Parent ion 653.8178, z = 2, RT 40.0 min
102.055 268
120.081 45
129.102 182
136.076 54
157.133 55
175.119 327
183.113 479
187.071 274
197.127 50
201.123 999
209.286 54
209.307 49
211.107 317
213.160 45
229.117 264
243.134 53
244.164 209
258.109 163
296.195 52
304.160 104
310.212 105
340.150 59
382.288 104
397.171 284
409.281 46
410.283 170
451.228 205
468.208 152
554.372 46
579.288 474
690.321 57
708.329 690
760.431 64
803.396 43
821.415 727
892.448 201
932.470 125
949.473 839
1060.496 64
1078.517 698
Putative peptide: EVEGALEQFER (99%)
Modified residues: none
Matched intensity: 79%
Bond coverage: 9 of 10
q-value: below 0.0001
From protein: Glutamyl-tRNA synthetase (gltX, A0A9R0NXX6)
Position in protein: 81-91
Organism: Amycolatopsis mediterranei
Measured neutral mass: 1305.621 Da
Annotated peaks:
mz,ion
102.06,a1
120.08,imm(F)
175.12,y1
187.07,internal EG
201.12,a2
211.11,b2-H2O
229.12,b2
243.13,internal LE
258.11,internal EQ
304.16,y2
340.15,b3-H2O
397.17,b4-H2O
451.23,y3
468.21,b5-H2O
579.29,y4
690.32,y5-H2O
708.33,y5
803.40,y6-H2O
821.42,y6
892.45,y7
949.47,y8
1060.50,y9-H2O
1078.52,y9

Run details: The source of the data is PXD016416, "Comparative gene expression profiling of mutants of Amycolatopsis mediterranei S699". The specimen is from Amycolatopsis mediterranei S699. The sample: material: cells. enzyme=trypsin. Which instrument? Q Exactive.